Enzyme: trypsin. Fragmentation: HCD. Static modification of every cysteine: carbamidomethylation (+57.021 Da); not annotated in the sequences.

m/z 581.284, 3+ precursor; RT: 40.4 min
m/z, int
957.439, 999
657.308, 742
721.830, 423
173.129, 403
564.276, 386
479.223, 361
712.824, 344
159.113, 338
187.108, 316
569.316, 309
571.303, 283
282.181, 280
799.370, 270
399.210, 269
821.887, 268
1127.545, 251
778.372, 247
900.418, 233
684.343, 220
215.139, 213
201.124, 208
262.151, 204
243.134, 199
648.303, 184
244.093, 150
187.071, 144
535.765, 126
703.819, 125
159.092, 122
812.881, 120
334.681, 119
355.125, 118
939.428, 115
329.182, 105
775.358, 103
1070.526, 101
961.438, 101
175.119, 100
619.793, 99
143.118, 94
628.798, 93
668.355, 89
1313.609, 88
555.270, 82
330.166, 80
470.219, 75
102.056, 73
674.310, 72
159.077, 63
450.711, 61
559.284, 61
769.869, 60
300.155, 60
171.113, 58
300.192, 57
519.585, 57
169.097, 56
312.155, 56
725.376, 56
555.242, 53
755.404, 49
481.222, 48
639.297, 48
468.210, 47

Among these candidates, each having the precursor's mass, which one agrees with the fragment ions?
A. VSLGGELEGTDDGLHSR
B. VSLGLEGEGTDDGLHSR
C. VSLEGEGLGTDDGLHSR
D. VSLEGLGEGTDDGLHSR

Candidate C, VSLEGEGLGTDDGLHSR.

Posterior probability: 99%
What each peak is:
175.119  y1
262.151  y2
399.210  y3
569.316  y5
684.343  y6
799.370  y7
900.418  y8
450.711  y8 2+
957.439  y9
479.223  y9 2+
1070.526  y10
535.765  y10 2+
1127.545  y11
564.276  y11 2+
628.798  y12 2+
1313.609  y13
657.308  y13 2+
721.830  y14 2+
778.372  y15 2+
821.887  y16 2+
187.108  b2
300.192  b3
939.428  y9-H2O
470.219  y9-H2O 2+
555.270  y11-H2O 2+
619.793  y12-H2O 2+
648.303  y13-H2O 2+
712.824  y14-H2O 2+
812.881  y16-H2O 2+
169.097  b2-H2O
282.181  b3-H2O
775.358  b16-H2O 2+
159.113  a2
143.118  internal-GL-CO
159.077  internal-GT
171.113  internal-GL
173.129  internal-SL-CO
187.071  internal-EG
201.124  internal-SL
215.139  internal-LE-CO
243.134  internal-LE
244.093  internal-GEG
300.155  internal-LEG
312.155  internal-SLE-H2O
329.182  internal-GLGT
330.166  internal-SLE
102.056  imm(E)